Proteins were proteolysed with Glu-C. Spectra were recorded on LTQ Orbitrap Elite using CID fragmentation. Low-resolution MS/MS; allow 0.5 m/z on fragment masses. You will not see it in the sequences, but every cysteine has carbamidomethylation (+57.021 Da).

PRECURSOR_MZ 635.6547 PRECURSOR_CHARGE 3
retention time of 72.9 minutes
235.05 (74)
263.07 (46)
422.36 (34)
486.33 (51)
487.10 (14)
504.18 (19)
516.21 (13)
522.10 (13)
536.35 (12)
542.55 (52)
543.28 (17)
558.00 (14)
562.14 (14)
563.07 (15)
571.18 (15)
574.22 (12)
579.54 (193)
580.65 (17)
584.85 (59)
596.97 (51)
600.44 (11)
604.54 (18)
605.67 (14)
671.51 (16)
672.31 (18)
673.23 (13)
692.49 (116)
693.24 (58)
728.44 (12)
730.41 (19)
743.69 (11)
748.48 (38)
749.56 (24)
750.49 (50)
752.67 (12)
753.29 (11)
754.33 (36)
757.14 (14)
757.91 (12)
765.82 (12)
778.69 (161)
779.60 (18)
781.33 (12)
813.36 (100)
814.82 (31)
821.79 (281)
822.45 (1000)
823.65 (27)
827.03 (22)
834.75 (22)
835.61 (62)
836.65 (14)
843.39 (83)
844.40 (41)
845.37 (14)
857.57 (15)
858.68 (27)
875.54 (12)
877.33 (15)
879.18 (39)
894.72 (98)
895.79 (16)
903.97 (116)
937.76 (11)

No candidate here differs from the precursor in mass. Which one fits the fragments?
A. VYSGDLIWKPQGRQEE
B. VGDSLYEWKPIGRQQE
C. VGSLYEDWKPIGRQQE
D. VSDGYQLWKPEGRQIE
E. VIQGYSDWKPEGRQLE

The answer is VYSGDLIWKPQGRQEE, option A. Series b and y, matched ions: 16 for A, 5 for B, 6 for C, 4 for D and 4 for E.

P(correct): 99%
Marked peaks: y7+ at 843.39, y7++ at 422.36, y8++ at 486.33, y9++ at 579.54, y11++ at 692.49, y13++ at 778.69, y14++ at 821.79, b2+ at 263.07, b7+ at 748.48, y15-H2O++ at 894.72, a2+ at 235.05, y14-NH3++ or y14-H2O++ at 813.36, y7+ iso1 at 844.40